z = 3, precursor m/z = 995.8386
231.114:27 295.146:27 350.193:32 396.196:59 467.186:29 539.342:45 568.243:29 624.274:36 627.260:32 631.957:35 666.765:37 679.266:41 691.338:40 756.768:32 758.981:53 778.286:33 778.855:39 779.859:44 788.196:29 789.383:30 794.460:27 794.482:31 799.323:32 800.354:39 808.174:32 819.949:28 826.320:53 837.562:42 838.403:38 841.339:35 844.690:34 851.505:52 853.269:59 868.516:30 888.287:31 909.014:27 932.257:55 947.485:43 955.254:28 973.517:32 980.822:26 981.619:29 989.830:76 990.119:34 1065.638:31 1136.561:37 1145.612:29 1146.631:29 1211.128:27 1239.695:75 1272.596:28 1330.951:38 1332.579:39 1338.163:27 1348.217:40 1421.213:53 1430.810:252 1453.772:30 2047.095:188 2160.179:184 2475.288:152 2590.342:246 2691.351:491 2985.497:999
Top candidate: FFTDGEELTMDLRPPPPGPLSEILWK (90%)
Mods: none | Monoisotopic mass: 2984.4994 Da | Precursor error: -1.8 ppm | Explained intensity: 61% | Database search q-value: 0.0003 | From protein: Ig-like domain-containing protein (A0A8C9X9D2) | Position in protein: 26-51 | Residues the ladder does not order: M10-R13, P14-K26
Peaks accounted for:
231.114 27 unknown
295.146 27 b2
350.193 32 unknown
396.196 59 b3
467.186 29 unknown
539.342 45 unknown
568.243 29 b5
624.274 36 unknown
627.260 32 unknown
631.957 35 unknown
666.765 37 unknown
679.266 41 b6-H2O
691.338 40 unknown
756.768 32 unknown
758.981 53 unknown
778.286 33 unknown
778.855 39 unknown
779.859 44 unknown
788.196 29 unknown
789.383 30 unknown
794.460 27 unknown
794.482 31 unknown
799.323 32 unknown
800.354 39 unknown
808.174 32 unknown
819.949 28 unknown
826.320 53 b7
837.562 42 unknown
838.403 38 unknown
841.339 35 unknown
844.690 34 unknown
851.505 52 unknown
853.269 59 unknown
868.516 30 unknown
888.287 31 unknown
909.014 27 unknown
932.257 55 unknown
947.485 43 unknown
955.254 28 unknown
973.517 32 y17 2+
980.822 26 unknown
981.619 29 unknown
989.830 76 precursor-H2O 3+
990.119 34 unknown
1065.638 31 unknown
1136.561 37 unknown
1145.612 29 unknown
1146.631 29 unknown
1211.128 27 unknown
1239.695 75 unknown
1272.596 28 unknown
1330.951 38 unknown
1332.579 39 unknown
1338.163 27 unknown
1348.217 40 unknown
1421.213 53 unknown
1430.810 252 y13
1453.772 30 unknown
2047.095 188 y18
2160.179 184 y19
2475.288 152 y22
2590.342 246 y23
2691.351 491 y24
2985.497 999 precursor

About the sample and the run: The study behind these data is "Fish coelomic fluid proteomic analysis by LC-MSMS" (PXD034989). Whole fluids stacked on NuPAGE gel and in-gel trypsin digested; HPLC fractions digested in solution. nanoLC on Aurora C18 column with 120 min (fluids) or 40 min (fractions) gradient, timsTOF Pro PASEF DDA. Protease used: trypsin. Instrument of acquisition: timsTOF Pro.